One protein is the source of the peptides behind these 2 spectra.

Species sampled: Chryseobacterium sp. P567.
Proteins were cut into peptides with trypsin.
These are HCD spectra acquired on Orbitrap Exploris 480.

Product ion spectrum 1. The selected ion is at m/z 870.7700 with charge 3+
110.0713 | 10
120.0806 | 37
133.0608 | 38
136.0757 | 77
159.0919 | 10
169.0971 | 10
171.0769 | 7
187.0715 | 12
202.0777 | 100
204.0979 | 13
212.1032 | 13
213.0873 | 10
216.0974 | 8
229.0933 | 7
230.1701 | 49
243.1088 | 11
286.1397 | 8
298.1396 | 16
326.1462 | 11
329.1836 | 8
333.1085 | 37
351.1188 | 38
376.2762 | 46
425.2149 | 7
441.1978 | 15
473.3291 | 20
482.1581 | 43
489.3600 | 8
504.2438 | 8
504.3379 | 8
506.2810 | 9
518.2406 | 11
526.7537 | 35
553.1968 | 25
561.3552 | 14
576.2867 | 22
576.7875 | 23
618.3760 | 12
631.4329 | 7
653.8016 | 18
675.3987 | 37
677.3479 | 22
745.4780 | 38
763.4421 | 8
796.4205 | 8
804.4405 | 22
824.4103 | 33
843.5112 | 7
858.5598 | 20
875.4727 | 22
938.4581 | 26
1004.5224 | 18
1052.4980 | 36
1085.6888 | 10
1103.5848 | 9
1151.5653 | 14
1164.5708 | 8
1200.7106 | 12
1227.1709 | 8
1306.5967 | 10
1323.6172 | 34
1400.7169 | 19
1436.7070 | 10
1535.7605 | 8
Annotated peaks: 133.06 -> y1, 204.10 -> y2, 506.28 -> b2, 677.35 -> b4, 824.41 -> b5, 938.46 -> b6, 1052.50 -> b7, 1151.57 -> b8, 1323.62 -> b10, 1436.71 -> b11, 1535.76 -> b12, 187.07 -> y2-17, 1306.60 -> b10-17, 796.42 -> a5, 286.14 -> GDI internal, 329.18 -> QTV internal, 120.08 -> immonium F, 230.17 -> cleaved tag
Proposed sequence: [TMT6plex]-FENGFNNVGDIVLNQTVQTSAN
Posterior probability: 0.99
Other candidates: n/a

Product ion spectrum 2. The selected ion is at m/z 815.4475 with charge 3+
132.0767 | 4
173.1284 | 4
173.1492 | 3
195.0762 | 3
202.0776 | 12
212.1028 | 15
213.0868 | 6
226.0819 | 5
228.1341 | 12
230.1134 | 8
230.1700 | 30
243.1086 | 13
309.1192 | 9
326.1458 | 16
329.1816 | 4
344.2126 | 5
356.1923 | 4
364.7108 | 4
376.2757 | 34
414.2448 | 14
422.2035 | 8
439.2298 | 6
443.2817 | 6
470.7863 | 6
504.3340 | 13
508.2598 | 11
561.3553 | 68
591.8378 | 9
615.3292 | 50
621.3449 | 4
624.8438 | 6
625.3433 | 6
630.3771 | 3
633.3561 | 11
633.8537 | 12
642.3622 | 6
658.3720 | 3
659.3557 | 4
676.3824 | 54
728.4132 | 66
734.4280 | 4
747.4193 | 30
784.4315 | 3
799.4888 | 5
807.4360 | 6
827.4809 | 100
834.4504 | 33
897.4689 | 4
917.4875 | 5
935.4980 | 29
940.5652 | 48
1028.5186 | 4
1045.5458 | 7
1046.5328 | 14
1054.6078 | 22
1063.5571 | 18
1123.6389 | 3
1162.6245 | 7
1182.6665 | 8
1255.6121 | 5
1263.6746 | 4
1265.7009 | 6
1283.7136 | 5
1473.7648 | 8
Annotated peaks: 376.28 -> y1, 504.33 -> y2, 561.36 -> y3, 344.21 -> b1, 443.28 -> b2, 615.33 -> b4, 728.41 -> b5, 827.48 -> b6, 940.57 -> b7, 1054.61 -> b8, 1182.67 -> b9, 1283.71 -> b10, 658.37 -> y4-17, 917.49 -> y7-17, 1045.55 -> y8-17, 1265.70 -> b10-18, 799.49 -> a6, 212.10 -> QT-18 internal, 228.13 -> LN internal, 230.11 -> QT internal, 243.11 -> NQ internal, 329.18 -> QTV internal, 356.19 -> LNQ internal, 230.17 -> cleaved tag
Proposed sequence: [TMT6plex]-NVGDIVLNQTVQTSANGQK[TMT6plex]
Posterior probability: 0.90
Other candidates: n/a

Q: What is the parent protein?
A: Copper-binding protein MbnP-like domain-containing protein (EU348_12590, A0A411DNM6, Chryseobacterium indologenes).

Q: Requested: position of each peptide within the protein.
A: FENGFNNVGDIVLNQTVQTSAN (43-64), NVGDIVLNQTVQTSANGQK (49-67).

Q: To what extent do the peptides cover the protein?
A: Coverage by residue: 25 of 276 (9%).